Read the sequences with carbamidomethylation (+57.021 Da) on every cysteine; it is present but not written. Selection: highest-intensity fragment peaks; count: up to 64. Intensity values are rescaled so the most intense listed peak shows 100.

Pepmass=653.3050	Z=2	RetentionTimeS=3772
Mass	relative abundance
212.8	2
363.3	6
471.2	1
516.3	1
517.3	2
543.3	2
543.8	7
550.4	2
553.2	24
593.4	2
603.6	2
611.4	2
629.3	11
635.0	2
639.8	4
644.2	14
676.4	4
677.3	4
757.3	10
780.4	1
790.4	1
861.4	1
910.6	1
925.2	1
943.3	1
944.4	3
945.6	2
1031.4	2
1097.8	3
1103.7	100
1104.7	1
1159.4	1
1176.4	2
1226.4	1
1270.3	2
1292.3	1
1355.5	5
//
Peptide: SDPDTIQWSEK (prob. 99%)
Modifications: none
Molecular formula: C56H84N14O22
Precursor error: +5.3 ppm
Explained intensity: 63%
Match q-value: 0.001
Fragment assignments:
363.3 → y3
543.3 → y9-H2O++
611.4 → b6-H2O
629.3 → b6
644.2 → parent-H2O++
757.3 → b7
1103.7 → y9
1104.7 → y9 isotope

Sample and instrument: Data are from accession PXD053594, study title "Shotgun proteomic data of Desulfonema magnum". Sample: Desulfonema magnum str. Montpellier. Experimental condition: material: cells; medium: succinate; extract: whole-cell lysate, in-solution tryptic digest (shotgun). Enzymatic digestion was performed using trypsin. The measurements were made on Bruker Daltonics amaZon series. Fragment masses are of low resolution, good to about 0.5 m/z.